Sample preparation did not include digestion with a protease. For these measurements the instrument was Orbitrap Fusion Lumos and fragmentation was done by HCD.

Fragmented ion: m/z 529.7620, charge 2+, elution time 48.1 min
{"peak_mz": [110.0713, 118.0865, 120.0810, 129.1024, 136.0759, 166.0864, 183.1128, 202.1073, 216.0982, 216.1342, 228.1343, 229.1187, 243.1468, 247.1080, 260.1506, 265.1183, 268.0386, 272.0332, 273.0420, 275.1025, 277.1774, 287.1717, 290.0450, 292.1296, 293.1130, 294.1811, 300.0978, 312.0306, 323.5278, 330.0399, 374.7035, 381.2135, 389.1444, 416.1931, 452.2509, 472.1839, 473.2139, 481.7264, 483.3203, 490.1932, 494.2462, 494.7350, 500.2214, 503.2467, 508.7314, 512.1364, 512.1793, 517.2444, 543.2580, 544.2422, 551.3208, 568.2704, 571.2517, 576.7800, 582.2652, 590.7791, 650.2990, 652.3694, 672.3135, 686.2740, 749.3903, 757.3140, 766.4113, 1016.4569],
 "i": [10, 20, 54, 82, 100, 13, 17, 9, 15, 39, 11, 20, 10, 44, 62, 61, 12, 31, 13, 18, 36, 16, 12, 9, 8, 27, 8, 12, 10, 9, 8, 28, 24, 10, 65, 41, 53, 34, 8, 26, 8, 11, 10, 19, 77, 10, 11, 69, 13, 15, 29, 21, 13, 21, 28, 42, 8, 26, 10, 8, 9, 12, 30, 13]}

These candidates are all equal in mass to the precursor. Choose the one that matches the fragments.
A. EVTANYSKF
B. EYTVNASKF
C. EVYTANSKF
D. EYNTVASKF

D: EYNTVASKF. Per candidate, the matched b and y ions number 4 for A, 6 for B, 4 for C and 8 for D.

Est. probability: 0.99
Marked peaks: 120.08: F immonium, 136.08: Y immonium, 166.09: y1, 265.12: a2, 275.10: b2-H2O, 287.17: ASK internal, 293.11: b2, 294.18: y2, 374.70: y7-H2O^2+, 381.21: y3, 389.14: b3-H2O, 452.25: y4, 490.19: b4-H2O, 551.32: y5, 652.37: y6, 749.39: y7-NH3, 766.41: y7